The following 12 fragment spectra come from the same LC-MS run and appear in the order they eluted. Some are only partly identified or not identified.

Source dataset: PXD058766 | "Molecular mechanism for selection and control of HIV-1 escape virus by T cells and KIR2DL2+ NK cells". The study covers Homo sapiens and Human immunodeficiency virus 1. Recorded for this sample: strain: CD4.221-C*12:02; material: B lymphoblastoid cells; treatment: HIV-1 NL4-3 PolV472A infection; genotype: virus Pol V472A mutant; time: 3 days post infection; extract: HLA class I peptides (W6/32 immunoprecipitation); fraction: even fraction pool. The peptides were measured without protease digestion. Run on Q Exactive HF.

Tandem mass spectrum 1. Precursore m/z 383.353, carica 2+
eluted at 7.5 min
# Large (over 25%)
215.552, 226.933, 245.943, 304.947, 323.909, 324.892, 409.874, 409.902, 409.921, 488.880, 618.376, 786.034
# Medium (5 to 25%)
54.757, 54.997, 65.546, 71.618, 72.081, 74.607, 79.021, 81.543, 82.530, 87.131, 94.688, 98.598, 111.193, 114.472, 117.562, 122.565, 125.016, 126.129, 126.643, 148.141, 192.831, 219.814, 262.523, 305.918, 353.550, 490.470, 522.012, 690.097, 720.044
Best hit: no reliable match

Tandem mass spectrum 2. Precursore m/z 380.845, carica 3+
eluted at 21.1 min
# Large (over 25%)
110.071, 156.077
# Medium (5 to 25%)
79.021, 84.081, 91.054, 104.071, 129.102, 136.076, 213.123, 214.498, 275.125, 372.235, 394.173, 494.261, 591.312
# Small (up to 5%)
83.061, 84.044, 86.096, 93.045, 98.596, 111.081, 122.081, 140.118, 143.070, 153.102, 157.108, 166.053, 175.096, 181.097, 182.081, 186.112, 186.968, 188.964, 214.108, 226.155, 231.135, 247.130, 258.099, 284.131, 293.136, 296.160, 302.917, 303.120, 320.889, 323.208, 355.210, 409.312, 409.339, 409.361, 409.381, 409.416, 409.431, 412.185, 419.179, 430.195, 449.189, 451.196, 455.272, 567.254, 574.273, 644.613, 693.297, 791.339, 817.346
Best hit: unidentified

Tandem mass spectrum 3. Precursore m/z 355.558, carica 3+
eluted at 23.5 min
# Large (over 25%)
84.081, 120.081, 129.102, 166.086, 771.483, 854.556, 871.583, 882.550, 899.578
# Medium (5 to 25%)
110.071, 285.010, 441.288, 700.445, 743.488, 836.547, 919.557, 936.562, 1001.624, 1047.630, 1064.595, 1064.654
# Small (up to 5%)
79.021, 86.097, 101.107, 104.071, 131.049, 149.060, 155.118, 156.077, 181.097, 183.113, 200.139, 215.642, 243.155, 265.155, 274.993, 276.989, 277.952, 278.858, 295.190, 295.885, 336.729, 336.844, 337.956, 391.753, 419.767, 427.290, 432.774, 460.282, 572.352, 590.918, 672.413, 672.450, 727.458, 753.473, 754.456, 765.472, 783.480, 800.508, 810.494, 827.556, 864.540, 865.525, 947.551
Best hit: KAPKKAFKF (30%); or KAGKPVVAAPGA-(amid) (10%)
Another sequence also explains some of the peaks.
Ion assignments (top candidate):
166.086	y1
120.081	imm. F
899.578	b8
84.081	imm. K-NH3
882.550	b8-NH3
871.583	a8
771.483	b7
700.445	PKKAFK internal
743.488	a7
936.562	y8
441.288	b8-H2O++
1064.654	p
572.352	PKKAF internal
200.139	b2
865.525	y7
183.113	b2-NH3
753.473	b7-H2O
101.107	a1
754.456	b7-NH3

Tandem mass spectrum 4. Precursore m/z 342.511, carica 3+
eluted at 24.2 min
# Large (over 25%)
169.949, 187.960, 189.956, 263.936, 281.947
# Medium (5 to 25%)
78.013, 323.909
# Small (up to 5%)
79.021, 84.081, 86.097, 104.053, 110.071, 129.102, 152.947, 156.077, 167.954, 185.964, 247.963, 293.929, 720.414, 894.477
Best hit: MSSHIKSVH (55%)
Ion assignments:
104.053	imm. M
156.077	y1
86.097	imm. L/I
110.071	imm. H
894.477	y8
720.414	y6
84.081	imm. K-NH3

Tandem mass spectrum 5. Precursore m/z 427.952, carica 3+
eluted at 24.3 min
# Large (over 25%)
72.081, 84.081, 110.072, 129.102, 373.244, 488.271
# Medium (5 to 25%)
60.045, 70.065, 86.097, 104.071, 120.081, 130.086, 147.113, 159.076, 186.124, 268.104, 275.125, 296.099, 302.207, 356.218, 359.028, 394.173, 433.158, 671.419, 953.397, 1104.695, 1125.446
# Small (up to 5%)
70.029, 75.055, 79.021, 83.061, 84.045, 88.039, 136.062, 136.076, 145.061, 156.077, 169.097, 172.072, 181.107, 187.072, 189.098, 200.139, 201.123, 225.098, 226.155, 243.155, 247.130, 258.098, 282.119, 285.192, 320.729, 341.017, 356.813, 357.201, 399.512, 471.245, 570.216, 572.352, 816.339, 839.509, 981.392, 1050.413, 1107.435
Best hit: no peptide assigned

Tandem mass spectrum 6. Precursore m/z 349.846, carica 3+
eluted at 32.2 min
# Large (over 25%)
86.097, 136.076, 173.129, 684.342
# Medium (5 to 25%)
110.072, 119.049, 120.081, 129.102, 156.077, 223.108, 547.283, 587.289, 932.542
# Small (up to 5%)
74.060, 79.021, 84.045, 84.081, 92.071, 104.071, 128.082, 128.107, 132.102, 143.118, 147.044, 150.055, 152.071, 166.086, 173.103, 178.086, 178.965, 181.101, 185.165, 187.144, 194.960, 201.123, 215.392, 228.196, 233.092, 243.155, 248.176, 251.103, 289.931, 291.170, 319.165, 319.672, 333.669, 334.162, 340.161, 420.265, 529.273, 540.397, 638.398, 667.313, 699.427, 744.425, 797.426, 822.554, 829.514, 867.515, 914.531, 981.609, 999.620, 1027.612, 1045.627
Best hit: YSIPSRTSH (85%)
Explained intensity: 71%; Organism: Homo sapiens
Ion assignments:
684.342	y6
136.076	imm. Y
86.097	imm. L/I
173.129	SI-CO internal
156.077	y1
110.072	imm. H
223.108	a2
587.289	y5
201.123	SI internal
529.273	PSRTS internal
251.103	b2
797.426	y7
333.669	y6-H2O++
74.060	imm. T
334.162	y6-NH3++
667.313	y6-NH3
233.092	b2-H2O

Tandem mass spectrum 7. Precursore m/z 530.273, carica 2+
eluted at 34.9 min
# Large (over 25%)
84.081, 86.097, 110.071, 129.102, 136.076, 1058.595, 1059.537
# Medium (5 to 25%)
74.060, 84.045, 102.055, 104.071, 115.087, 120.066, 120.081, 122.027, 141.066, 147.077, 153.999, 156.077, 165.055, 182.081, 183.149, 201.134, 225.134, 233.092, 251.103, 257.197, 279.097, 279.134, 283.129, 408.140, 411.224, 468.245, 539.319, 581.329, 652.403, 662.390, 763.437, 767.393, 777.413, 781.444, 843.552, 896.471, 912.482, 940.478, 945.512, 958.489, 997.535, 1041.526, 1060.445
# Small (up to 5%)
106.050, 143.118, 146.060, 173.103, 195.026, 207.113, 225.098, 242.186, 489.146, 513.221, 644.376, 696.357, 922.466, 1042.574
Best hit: YDEIKKYT (99%)
Explained intensity: 53%; Organism: Homo sapiens
Ion assignments:
84.081	imm. K-NH3
136.076	imm. Y
1059.537	p
86.097	imm. L/I
279.097	b2
84.045	imm. E-H2O
896.471	y7
763.437	y6-H2O
251.103	a2
940.478	b7
408.140	b3
912.482	a7
74.060	imm. T
539.319	y4
781.444	y6
120.066	y1
102.055	y1-H2O
777.413	b6
283.129	y2
411.224	y3
652.403	y5
922.466	b7-H2O

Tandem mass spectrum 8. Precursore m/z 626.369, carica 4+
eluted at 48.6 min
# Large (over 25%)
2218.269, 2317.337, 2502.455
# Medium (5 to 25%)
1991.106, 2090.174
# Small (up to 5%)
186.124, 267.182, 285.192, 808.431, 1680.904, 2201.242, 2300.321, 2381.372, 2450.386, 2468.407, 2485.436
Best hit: GKVKVGVNGFGRIGRLVTRAAFNS-(amid) (60%)
Ion assignments:
2502.455	p
2218.269	y21
2317.337	y22
2090.174	y20
1991.106	y19
186.124	b2
2201.242	y21-NH3
2300.321	y22-NH3
285.192	b3
267.182	b3-H2O
2381.372	b23-NH3

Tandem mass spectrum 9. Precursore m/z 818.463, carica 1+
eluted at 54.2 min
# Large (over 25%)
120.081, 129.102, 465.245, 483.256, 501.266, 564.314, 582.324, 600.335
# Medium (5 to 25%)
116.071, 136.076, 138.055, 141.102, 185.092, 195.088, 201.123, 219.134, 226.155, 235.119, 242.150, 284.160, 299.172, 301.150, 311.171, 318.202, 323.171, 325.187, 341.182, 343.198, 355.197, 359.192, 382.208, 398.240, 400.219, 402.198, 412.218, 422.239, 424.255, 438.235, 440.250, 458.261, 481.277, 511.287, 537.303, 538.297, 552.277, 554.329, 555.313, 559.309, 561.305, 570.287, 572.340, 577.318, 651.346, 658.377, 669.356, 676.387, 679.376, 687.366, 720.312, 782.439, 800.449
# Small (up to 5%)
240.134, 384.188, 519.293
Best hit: IQASTVLS (45%); or IQASTVVT (40%)
Another sequence also explains some of the peaks.
Ion assignments (top candidate):
582.324	b6-H2O
483.256	b5-H2O
501.266	b5
600.335	b6
400.219	b4
382.208	b4-H2O
800.449	p-H2O
687.366	y7-H2O
359.192	ASTV internal
572.340	a6
219.134	y2
242.150	b2
577.318	y6
201.123	y2-H2O
559.309	y6-H2O
318.202	y3

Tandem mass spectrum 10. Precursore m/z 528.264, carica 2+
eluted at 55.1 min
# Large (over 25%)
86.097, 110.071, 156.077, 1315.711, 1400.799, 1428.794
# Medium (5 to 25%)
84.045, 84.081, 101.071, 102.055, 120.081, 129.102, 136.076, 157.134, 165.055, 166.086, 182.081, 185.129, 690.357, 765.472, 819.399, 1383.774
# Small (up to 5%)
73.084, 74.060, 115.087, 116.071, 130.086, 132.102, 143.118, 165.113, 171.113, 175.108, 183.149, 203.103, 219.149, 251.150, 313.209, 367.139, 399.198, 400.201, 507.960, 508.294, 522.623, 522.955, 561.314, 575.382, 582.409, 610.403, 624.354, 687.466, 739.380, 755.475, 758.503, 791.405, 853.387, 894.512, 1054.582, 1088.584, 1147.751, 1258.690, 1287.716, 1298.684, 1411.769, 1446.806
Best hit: IGRSFEEAF (30%)
Ion assignments:
86.097	imm. L/I
120.081	imm. F
819.399	b7
166.086	y1
84.045	imm. E-H2O
690.357	b6
102.055	imm. E
561.314	b5
791.405	a7
171.113	b2
143.118	a2

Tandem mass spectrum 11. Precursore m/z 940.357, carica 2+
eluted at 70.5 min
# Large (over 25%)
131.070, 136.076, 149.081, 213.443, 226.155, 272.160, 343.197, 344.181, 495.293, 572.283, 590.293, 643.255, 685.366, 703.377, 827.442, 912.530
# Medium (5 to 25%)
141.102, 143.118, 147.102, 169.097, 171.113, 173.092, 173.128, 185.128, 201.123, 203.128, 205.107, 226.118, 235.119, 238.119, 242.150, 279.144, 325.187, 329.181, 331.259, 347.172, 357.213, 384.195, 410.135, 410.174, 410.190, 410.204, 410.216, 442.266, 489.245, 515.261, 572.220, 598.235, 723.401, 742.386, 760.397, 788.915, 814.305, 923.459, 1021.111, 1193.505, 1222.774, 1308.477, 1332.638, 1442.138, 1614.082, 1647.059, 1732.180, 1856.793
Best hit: unknown

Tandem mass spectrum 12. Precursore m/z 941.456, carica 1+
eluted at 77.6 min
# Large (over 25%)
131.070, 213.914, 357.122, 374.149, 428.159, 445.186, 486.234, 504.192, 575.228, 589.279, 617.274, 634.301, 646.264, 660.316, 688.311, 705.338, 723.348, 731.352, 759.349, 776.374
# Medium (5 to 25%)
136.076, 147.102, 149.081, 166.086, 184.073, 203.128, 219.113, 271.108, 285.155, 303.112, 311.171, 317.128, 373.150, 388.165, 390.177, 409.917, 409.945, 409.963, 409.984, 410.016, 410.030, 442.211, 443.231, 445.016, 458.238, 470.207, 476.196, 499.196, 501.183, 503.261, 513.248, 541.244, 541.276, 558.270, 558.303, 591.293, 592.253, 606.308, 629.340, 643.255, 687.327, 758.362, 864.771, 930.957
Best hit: FAIGNMAAF (95%)
Explained intensity: 36%; Organism: Homo sapiens
Ion assignments:
688.311	b7-NH3
759.349	b8-NH3
486.234	b5-NH3
634.301	b6
617.274	b6-NH3
705.338	b7
776.374	b8
374.149	GNMA internal
723.348	y7
388.165	NMAA internal
503.261	b5
303.112	GNM internal
317.128	NMA internal
606.308	a6
758.362	b8-H2O
285.155	IGN internal
687.327	b7-H2O
166.086	y1
219.113	b2